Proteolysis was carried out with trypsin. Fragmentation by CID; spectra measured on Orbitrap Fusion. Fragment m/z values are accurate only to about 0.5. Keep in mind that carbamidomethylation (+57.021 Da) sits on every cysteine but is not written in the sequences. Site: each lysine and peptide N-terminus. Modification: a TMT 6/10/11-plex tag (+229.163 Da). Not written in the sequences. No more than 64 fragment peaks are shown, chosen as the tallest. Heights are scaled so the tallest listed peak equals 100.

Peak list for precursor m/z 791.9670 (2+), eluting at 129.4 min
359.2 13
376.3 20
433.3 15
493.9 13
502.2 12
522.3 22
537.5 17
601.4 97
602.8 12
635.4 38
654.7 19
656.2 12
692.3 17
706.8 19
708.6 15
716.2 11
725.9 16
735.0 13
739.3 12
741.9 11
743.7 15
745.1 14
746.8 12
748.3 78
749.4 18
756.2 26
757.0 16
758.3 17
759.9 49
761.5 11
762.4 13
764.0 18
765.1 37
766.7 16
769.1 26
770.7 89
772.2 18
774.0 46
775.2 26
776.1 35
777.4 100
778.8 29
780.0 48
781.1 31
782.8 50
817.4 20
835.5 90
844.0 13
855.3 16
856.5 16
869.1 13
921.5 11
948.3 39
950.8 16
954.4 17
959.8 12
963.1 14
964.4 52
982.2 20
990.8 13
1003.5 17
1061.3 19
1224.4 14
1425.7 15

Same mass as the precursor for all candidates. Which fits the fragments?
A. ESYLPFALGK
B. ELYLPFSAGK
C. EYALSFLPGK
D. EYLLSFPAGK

D - EYLLSFPAGK.

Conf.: 99%
Peak assignments: 359.2 is b1, 376.3 is y1, 433.3 is y2, 522.3 is b2, 601.4 is y4, 635.4 is b3, 748.3 is y5 or b4, 782.8 is p-H2O++, 817.4 is b5-H2O or y6-H2O, 835.5 is y6, 948.3 is y7